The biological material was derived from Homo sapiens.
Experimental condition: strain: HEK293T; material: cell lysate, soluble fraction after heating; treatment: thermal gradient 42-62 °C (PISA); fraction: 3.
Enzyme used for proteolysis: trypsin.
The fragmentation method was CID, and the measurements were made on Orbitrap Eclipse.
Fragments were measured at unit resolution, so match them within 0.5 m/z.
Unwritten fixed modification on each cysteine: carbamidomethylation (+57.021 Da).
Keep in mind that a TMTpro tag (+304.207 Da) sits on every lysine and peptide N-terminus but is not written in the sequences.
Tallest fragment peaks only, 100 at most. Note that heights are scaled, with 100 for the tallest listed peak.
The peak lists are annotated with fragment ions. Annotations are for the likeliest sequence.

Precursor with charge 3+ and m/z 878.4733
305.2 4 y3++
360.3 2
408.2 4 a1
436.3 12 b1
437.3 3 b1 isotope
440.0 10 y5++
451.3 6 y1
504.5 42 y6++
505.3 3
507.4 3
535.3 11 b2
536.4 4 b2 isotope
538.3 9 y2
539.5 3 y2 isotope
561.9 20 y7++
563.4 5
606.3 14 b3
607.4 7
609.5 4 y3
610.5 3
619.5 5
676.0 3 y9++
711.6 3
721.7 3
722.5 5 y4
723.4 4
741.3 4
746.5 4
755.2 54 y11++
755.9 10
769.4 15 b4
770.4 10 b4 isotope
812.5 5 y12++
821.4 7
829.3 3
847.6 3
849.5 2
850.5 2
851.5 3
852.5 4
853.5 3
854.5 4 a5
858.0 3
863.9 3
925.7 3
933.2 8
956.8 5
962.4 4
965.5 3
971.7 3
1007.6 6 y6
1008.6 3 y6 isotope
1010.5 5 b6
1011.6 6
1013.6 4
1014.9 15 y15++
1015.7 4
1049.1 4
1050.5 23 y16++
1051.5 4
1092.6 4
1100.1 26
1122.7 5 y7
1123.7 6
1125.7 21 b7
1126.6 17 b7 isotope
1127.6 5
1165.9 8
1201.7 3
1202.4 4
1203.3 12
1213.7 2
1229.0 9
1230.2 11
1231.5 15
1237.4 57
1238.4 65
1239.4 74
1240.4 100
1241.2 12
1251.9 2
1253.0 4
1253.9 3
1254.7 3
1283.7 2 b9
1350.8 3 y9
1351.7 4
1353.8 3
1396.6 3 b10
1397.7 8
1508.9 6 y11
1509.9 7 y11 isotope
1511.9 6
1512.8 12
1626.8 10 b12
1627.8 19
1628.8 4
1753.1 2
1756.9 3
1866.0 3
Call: MVAYLQDSALDDERLASK
Conf.: confident, 99%
Modified residues: only the fixed ones; Molecular formula: C102[13C]14H191N25[15N]4O37S; Error: -1.8 ppm; Explained intensity: 37%; Cleavages seen: 15 of 17; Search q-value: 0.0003; From protein: GRB10-interacting GYF protein 2 (GIGYF2, Q6Y7W6); Species: Homo sapiens; Observed mass: 2632.398 Da; Residues the ladder does not order: L5-Q6, S8-A9